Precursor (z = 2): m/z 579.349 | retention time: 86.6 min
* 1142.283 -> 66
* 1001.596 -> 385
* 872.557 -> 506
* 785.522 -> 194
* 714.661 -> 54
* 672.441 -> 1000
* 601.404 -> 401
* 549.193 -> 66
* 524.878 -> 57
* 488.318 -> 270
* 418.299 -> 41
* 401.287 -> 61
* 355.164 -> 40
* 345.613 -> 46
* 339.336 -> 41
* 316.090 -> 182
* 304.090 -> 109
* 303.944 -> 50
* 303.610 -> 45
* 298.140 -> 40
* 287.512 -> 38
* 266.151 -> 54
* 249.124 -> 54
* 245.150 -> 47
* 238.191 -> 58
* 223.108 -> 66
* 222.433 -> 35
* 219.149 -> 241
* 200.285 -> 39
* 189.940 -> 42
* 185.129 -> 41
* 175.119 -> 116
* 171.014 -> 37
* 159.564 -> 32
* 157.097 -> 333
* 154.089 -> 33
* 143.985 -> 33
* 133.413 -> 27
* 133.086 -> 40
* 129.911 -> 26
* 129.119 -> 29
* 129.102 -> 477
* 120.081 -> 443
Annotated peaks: 672.44 is y6, 872.56 is y8, 129.10 is a2, 601.40 is y5, 1001.60 is y9, 157.10 is b2, 488.32 is y4, 785.52 is y7, 175.12 is y1, 401.29 is y3, 185.13 is internal-LA, 355.16 is b4-H2O
Proposed peptide: GVESLALSILR
ID confidence: 99%
Formula: C51H92N14O16; Calculated monoisotopic mass: 1156.6816 Da; Explained intensity: 64%; Cleavages seen: 8 of 10; Protein: Ribonuclease E (rne, A0A2K8UCW3); Protein positions: 412-422; Order taken from the database: G1-V2

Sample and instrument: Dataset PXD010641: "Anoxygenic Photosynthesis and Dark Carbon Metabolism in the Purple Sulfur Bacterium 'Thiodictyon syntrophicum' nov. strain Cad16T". Species of origin: Candidatus Thiodictyon syntrophicum str. Cad16. The sample: strain: Cad16T; genome: GCA_002813775.1; material: cells from in situ dialysis bag culture; medium: autotrophic Pfennig's medium II; setting: Lake Cadagno chemocline, in situ. Peptides were produced with trypsin as the protease. The measurements used Q Exactive as the mass spectrometer and HCD for fragmentation.